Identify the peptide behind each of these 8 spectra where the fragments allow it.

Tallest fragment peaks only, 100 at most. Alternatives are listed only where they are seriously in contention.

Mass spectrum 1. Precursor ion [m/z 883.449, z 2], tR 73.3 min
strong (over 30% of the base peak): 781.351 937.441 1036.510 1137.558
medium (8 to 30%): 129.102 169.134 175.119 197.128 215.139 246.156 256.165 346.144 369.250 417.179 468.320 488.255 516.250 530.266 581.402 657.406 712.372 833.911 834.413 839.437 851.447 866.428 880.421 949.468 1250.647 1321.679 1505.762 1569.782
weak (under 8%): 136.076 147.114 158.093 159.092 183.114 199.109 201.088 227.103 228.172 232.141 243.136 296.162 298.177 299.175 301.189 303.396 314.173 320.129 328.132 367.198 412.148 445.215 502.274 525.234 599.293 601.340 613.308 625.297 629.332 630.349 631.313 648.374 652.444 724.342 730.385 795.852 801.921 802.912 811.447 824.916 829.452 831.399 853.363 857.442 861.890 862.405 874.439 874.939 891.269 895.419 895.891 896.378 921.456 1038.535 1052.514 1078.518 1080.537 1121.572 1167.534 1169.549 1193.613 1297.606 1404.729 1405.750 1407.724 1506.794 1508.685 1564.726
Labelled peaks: 175.119 (y1 +R), 246.156 (y2 +A), 781.351 (y7), 880.421 (y8 +V), 937.441 (y9 +G), 1036.510 (y10 +V), 1137.558 (y11 +T), 1250.647 (y12 +L), 1321.679 (y13 +A), 833.911 (y16^2 +PTM[Oxidation]), 197.128 (b2 +VP), 298.177 (b3 +T), 445.215 (b4 +M[Oxidation]), 516.250 (b5 +A), 629.332 (b6 +L), 730.385 (b7 +T), 829.452 (b8 +V), 158.093 (y1-NH3), 862.405 (y8-H2O), 1505.762 (y15-CH4SO), 712.372 (b7-H2O), 811.447 (b8-H2O), 169.134 (a2), 488.255 (a5), 601.340 (a6), 851.447 (prec-CH4SO^2), 874.439 (prec-H2O^2), 874.939 (prec-NH3^2), 199.109 (internal PT), 215.139 (internal LT), 256.165 (internal VGV), 320.129 (internal TM[Oxidation]A), 328.132 (internal PTM[Oxidation]-H2O), 346.144 (internal PTM[Oxidation]), 417.179 (internal PTM[Oxidation]A), 530.266 (internal PTM[Oxidation]AL), 631.313 (internal PTM[Oxidation]ALT), 834.413 (y16^2 iso1)
Proposed peptide: VPTM[Oxidation]ALTVGVGTVM[Dioxidation]DAR
Assignment confidence: very likely, 85%
Chemical formula: C73H128N20O26S2 | Intensity explained: 62% | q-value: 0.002 | Precursor neutral mass: 1764.883 Da | Residues whose order the peaks leave open: G11-D15

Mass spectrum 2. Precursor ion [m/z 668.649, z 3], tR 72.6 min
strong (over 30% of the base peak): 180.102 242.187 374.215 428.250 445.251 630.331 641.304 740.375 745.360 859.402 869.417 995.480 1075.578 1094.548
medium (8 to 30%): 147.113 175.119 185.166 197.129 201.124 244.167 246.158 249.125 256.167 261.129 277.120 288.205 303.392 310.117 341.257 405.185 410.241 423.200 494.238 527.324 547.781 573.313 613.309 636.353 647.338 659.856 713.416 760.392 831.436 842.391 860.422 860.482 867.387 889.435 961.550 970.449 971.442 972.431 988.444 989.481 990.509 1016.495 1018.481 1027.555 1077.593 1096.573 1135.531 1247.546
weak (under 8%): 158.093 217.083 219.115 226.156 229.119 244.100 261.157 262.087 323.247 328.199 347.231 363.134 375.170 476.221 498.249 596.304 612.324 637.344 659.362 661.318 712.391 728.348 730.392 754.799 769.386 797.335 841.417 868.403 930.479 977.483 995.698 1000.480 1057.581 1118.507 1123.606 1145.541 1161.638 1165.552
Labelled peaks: 175.119 (y1 +R), 246.158 (y2 +A), 374.215 (y4 +GA), 445.251 (y5 +A), 573.313 (y6 +Q), 630.331 (y7 +G), 745.360 (y8 +D), 859.402 (y9 +N), 988.444 (y10 +E), 1135.531 (y11 +F), 310.117 (b2 +H[Carbamidomethyl]D), 423.200 (b3 +I), 494.238 (b4 +A), 641.304 (b5 +F), 740.375 (b6 +V), 869.417 (b7 +E), 1016.495 (b8 +F), 1145.541 (b9 +E), 158.093 (y1-NH3), 613.309 (y7-NH3), 842.391 (y9-NH3), 970.449 (y10-H2O), 1118.507 (y11-NH3), 1247.546 (y12-NH3), 405.185 (b3-H2O), 476.221 (b4-H2O), 841.417 (a7)
Proposed peptide: H[Carbamidomethyl]DIAFVEFENDGQAGAAR
Assignment confidence: long shot, 35%
Alternatives: [Carbamidomethyl]-HDIAFVEFENDGQAGAAR, long shot, 30%; HD[Carbamidomethyl]IAFVEFENDGQAGAAR, long shot, 10%
Precursor neutral mass: 2002.925 Da

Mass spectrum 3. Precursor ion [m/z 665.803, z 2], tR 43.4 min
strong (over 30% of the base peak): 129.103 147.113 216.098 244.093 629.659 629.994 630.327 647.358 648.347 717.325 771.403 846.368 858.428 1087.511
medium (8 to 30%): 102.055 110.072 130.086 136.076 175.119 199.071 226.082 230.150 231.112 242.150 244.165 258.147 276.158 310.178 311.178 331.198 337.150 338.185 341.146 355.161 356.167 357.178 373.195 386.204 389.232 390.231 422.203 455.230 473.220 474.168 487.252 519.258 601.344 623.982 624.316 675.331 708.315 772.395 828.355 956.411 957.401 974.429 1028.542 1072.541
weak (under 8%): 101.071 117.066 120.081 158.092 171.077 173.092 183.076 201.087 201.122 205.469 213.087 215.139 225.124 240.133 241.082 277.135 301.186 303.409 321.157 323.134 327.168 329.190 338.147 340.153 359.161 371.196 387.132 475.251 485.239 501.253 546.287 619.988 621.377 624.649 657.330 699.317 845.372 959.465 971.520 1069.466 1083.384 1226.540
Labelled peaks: no ion series assigned
Proposed peptide: unknown
Precursor neutral mass: 1329.591 Da

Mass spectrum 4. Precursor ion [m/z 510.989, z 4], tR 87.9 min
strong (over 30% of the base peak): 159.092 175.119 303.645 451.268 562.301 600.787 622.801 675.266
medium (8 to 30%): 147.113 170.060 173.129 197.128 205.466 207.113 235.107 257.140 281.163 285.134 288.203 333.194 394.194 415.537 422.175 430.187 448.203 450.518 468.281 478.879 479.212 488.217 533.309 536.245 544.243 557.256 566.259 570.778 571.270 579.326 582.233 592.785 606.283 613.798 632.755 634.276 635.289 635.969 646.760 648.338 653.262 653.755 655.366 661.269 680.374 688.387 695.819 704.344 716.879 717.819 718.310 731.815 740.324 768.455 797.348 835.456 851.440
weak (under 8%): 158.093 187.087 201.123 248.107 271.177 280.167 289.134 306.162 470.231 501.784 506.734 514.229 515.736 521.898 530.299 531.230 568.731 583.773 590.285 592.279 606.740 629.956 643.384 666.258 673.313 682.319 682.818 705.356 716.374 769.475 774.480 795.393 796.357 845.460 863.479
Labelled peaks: 175.119 (y1 +R), 288.203 (y2 +L), 451.268 (y3 +Y), 579.326 (y4 +Q), 515.736 (y8^2), 566.259 (y9^2 +T), 622.801 (y10^2 +L), 704.344 (y11^2 +Y), 285.134 (b2 +HF), 448.203 (b3 +Y), 634.276 (b4 +W), 797.348 (b5 +Y), 646.760 (b9^2), 675.266 (b10^2 +G), 731.815 (b11^2 +I), 158.093 (y1-NH3), 271.177 (y2-NH3), 562.301 (y4-NH3), 557.256 (y9-H2O^2), 613.798 (y10-H2O^2), 695.819 (y11-NH3^2), 430.187 (b3-H2O), 666.258 (b10-H2O^2), 257.140 (a2), 606.283 (a4), 506.734 (prec-NH3^4), 159.092 (Imm-W)
Proposed peptide: HFYWYLTNEGIQYLR and a calcium ion in place of two protons (+37.947 Da), position not fixed by the fragments
Assignment confidence: very likely, 90%
From protein: Small ribosomal subunit protein eS10 (RPS10, P46783) | Protein's organism: Homo sapiens | Precursor neutral mass: 2039.927 Da

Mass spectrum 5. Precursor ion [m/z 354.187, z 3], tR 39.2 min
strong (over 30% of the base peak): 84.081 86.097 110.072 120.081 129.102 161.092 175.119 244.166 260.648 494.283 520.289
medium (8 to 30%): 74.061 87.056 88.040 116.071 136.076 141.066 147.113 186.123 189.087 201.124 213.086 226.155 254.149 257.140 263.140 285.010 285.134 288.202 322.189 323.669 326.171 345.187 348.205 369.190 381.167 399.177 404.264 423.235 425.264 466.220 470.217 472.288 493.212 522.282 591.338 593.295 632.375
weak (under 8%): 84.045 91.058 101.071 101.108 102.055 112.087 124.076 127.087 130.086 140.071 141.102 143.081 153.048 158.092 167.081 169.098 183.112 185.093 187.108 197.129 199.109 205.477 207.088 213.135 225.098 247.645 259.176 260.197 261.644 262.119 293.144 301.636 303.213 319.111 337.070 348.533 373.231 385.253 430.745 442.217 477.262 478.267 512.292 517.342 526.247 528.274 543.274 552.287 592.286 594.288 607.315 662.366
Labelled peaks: 175.119 (y1 +R), 288.202 (y2 +I), 425.264 (y3 +H), 213.135 (y3^2), 494.283 (y4 +S[Dehydrated]), 247.645 (y4^2), 591.338 (y5 +P), 662.366 (y6 +A), 285.134 (b2 +HF), 399.177 (b3 +N), 470.217 (b4 +A), 158.092 (y1-NH3), 381.167 (b3-H2O), 257.140 (a2), 442.217 (a4), 86.097 (Imm-L/I), 87.056 (Imm-N), 110.072 (Imm-H), 112.087 (Imm-R-NH3), 120.081 (Imm-F)
Proposed peptide: HFNAPS[Dehydrated]HIR
Assignment confidence: very likely, 90%
Chemical formula: C48H69N17O11 | Intensity explained: 33% | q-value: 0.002 | From protein: Large ribosomal subunit protein uL24 (RPL26, P61254) | Protein's organism: Homo sapiens | Precursor neutral mass: 1059.539 Da | Residues whose order the peaks leave open: H1-F2

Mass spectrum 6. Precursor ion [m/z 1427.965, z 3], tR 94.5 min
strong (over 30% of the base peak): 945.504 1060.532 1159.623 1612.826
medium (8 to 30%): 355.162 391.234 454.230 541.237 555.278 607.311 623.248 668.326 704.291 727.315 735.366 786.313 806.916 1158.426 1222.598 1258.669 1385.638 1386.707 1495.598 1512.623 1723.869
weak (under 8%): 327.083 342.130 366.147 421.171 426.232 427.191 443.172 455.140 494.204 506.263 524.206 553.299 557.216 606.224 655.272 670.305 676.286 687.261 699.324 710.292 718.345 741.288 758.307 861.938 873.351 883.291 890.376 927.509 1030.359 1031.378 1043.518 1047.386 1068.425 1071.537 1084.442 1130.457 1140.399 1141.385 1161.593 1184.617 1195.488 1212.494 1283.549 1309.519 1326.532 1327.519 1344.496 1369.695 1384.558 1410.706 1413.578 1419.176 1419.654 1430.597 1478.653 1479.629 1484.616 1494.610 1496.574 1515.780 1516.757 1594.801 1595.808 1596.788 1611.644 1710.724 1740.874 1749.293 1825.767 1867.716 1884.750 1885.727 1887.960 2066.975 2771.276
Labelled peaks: 391.234 (y3 +PFK), 506.263 (y4 +D), 607.311 (y5 +T), 735.366 (y6 +Q), 945.504 (y8 +PI), 1060.532 (y9 +D), 1258.669 (y11 +VV), 1386.707 (y12 +Q), 1515.780 (y13 +E), 1612.826 (y14 +P), 806.916 (y14^2), 1740.874 (y15 +Q), 1887.960 (y16 +F), 366.147 (b3 +MAY), 494.204 (b4 +Q), 623.248 (b5 +E), 786.313 (b6 +Y), 1084.442 (b9 +PNS), 1212.494 (b10 +Q), 1326.532 (b11 +N), 1512.623 (b12 +W), 718.345 (y6-NH3), 927.509 (y8-H2O), 1043.518 (y9-NH3), 1369.695 (y12-NH3), 1594.801 (y14-H2O), 1595.808 (y14-NH3), 1723.869 (y15-NH3), 861.938 (y15-H2O^2), 606.224 (b5-NH3), 1195.488 (b10-NH3), 1309.519 (b11-NH3), 1494.610 (b12-H2O), 1495.598 (b12-NH3), 355.162 (internal QPE), 421.171 (internal YQE), 427.191 (internal PNSQ), 454.230 (internal PEQV), 541.237 (internal PNSQN), 553.299 (internal PEQVV), 555.278 (internal PIQTD), 668.326 (internal PEQVVD), 727.315 (internal PNSQNW)
Proposed peptide: MAYQEYPNSQNWP[Oxidation]EDTNFC[Carbamidomethyl]FQPEQVVDPIQTDPFK at M+3
Assignment confidence: near certain, 99%
Chemical formula: C191H268N46O63S2 | Intensity explained: 67% | From protein: Microtubule-associated protein 4 (MAP4, P27816) | Protein's organism: Homo sapiens | Precursor neutral mass: 4280.873 Da (M+3 peak) | Residues whose order the peaks leave open: M1-Y3, P7-S9, P13-C19, P28-I29, P33-K35

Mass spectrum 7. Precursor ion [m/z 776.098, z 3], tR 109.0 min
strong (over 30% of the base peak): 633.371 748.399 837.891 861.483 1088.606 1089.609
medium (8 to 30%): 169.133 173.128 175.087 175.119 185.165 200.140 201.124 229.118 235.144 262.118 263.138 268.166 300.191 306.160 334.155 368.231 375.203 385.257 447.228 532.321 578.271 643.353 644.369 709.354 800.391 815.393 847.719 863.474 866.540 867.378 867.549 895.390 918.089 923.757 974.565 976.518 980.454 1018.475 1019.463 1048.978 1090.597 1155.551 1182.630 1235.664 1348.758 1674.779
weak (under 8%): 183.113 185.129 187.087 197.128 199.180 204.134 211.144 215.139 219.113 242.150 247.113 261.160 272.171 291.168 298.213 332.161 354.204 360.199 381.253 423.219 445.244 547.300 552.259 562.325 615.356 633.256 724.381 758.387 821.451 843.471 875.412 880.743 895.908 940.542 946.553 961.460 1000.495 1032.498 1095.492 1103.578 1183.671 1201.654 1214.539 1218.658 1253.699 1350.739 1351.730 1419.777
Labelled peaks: 175.119 (y1 +R), 385.257 (y3 +PL), 532.321 (y4 +F), 633.371 (y5 +T), 748.399 (y6 +D), 861.483 (y7 +I), 974.565 (y8 +L), 1088.606 (y9 +N), 1235.664 (y10 +F), 1348.758 (y11 +L), 1419.777 (y12 +A), 263.138 (b2 +YV), 562.325 (b5 +SLV), 709.354 (b6 +M[Oxidation]), 976.518 (b9 +PVA), 1089.609 (b10 +L), 368.231 (y3-NH3), 615.356 (y5-H2O), 843.471 (y7-H2O), 332.161 (b3-H2O), 445.244 (b4-H2O), 1218.658 (b11-H2O), 235.144 (a2), 169.133 (internal PV-CO), 173.128 (internal SL-CO), 183.113 (internal SL-H2O), 185.129 (internal AL), 197.128 (internal PV), 201.124 (internal SL), 211.144 (internal PL), 229.118 (internal ID), 247.113 (internal VM[Oxidation]), 261.160 (internal LF), 262.118 (internal FN), 268.166 (internal PVA), 300.191 (internal VSL), 375.203 (internal LFN), 447.228 (internal SLVM[Oxidation])
Proposed peptide: YVSLVM[Oxidation]PVALFNLIDTFPLR at M+2
Assignment confidence: near certain, 98%
Chemical formula: C111H174N24O28S | Intensity explained: 54% | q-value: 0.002 | From protein: Sushi repeat-containing protein SRPX (SRPX, P78539) | Protein's organism: Homo sapiens | Precursor neutral mass: 2325.272 Da (M+2 peak) | Residues whose order the peaks leave open: Y1-V2, S3-V5, P7-V8, P18-L19

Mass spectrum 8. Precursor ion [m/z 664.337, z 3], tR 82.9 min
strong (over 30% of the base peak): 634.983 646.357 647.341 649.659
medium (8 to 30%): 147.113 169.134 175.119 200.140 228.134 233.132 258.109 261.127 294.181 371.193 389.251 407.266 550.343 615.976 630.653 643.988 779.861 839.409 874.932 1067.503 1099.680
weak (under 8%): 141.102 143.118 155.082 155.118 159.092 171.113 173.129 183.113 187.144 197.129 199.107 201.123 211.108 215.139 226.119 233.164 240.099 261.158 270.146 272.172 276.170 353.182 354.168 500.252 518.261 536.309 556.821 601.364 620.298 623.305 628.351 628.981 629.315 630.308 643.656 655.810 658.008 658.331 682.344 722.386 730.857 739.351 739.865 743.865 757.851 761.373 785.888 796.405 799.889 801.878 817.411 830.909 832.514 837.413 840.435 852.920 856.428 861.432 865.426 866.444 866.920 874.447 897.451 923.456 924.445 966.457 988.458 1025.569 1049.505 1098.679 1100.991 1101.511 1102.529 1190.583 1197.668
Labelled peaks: 175.119 (y1 +R), 276.170 (y2 +T), 389.251 (y3 +L), 761.373 (y14^2), 861.432 (y16^2 +SI), 630.653 (y18^3 +PA), 199.107 (b2 +TP), 270.146 (b3 +A), 1049.505 (y9-H2O), 852.920 (y16-NH3^2), 171.113 (a2), 658.331 (prec-H2O^3)
Proposed peptide: TPASINATPANINLADLTR with a calcium ion in place of two protons (+37.947 Da); the site is not settled
Assignment confidence: long shot, 30%
Precursor neutral mass: 1989.989 Da

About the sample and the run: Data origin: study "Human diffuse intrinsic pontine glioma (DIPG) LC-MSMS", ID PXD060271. In terms of species, the sample is from Homo sapiens. The study examines how H3.3K27M oncohistones drive CREB5/ID1 expression to sustain stem-like states in diffuse intrinsic pontine glioma (DIPG) cells, and how CREB5 works with the chromatin remodeler BRG1. This dataset is an anti-Flag immunoprecipitation mass spectrometry experiment in DIPG cells, comparing a Flag-tagged bait with an empty vector control. Digestion of the proteins employed trypsin. The instrument in this experiment was Q Exactive HF; ions were fragmented by HCD.